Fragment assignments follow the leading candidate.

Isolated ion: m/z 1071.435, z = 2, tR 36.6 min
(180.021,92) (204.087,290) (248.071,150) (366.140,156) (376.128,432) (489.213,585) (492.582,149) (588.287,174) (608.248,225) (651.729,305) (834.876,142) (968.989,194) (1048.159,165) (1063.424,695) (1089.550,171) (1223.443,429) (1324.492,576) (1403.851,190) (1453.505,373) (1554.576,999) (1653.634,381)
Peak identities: y5 608.248, y10 1063.424, y11 1223.443, y12 1324.492, y14 1554.576, y15 1653.634, b2 248.071, b3 376.128, b4 489.213, b5 588.287
Best match: SC(cam)QLVTETC(cam)PEGGDC(cam)GESR
Chance of being right: 99%
Could also be: none close
PTMs: carbamidomethylation on C2, carbamidomethylation on C9 and carbamidomethylation on C15; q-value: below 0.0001; Species: Mus musculus; Measured neutral mass: 2140.855 Da; Residues whose order the peaks leave open: S1-C2, T6-E7, P10-D14, C15-R19

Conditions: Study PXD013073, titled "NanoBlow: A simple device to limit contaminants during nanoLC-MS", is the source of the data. The sample was prepared from Mus musculus. Conditions of this sample: material: brain tryptic digest; dose: 100 ng peptide injected. The proteins were cleaved with trypsin. Acquired on Q Exactive with HCD.